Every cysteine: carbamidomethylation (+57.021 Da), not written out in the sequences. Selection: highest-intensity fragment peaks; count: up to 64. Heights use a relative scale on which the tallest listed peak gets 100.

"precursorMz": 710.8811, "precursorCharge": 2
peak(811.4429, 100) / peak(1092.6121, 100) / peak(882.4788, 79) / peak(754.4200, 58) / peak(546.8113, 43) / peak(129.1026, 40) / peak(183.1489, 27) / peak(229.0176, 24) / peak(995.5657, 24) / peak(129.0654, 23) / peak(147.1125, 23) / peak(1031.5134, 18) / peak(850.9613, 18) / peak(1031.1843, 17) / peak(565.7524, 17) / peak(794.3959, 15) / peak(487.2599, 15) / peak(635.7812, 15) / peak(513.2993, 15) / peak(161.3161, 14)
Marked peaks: y5 487.26, y8 +PGI 754.42, y9 +G 811.44, y10 +A 882.48, y11 +L 995.57, y12 +P 1092.61, y12^2 546.81, b2 +AG 129.07
Plausible peptides:
- AGAEPLAGPGISPGAR: 90%
Mods: none
Molecular formula: C61H101N19O20
Precursor mass error: +0.4 ppm
Residues the ladder does not order: A1-G2, A3-E4, P9-I11, S12-R16

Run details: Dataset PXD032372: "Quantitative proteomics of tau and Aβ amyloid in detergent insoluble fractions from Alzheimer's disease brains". This sample is of Homo sapiens origin. Proteins were proteolysed with trypsin. MS/MS on Orbitrap Eclipse, fragmentation by HCD.